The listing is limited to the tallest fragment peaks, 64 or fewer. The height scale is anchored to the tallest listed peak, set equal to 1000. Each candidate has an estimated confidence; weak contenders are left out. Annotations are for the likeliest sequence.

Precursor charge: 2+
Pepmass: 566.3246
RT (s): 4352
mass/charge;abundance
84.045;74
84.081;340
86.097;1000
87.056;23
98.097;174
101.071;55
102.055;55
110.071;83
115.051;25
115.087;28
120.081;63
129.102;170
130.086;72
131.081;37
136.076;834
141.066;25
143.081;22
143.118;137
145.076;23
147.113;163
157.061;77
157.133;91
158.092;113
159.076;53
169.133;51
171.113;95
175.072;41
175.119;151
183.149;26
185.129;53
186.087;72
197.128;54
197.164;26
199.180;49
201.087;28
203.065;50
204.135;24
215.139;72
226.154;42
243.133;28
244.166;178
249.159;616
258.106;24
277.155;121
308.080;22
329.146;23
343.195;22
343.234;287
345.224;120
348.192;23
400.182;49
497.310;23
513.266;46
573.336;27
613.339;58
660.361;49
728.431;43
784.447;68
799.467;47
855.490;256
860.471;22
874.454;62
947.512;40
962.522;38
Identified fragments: 86.097: imm. L/I, 136.076: imm. Y, 249.159: a2+, 84.081: imm. K-NH3, 343.234: y3+, 855.490: y8+, 129.102: y1-H2O+, 147.113: y1+, 277.155: b2+, 157.133: int(IA-CO), 84.045: imm. E-H2O, 130.086: y1-NH3+, 784.447: y7+, 102.055: imm. E, 101.071: imm. Q, 197.128: int(PV), 185.129: int(IA), 169.133: int(PV-CO), 400.182: int(AAEQ), 201.087: int(AE), 115.087: int(AA-CO), 258.106: int(EQ), 329.146: int(AEQ), 348.192: b3+, 143.081: int(AA)
Best hit: YIAAEQLPVK 0.85
Theoretical neutral mass: 1130.6336 Da; Explained intensity: 66%; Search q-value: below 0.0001; Measured neutral mass: 1130.635 Da

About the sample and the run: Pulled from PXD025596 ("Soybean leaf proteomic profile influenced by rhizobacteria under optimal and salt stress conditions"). The sample under study is from Glycine max. Recorded for this sample: material: leaf; setting: growth chamber, vermiculite; time: 28 days after planting. The digest was prepared with trypsin. Run on Q Exactive HF.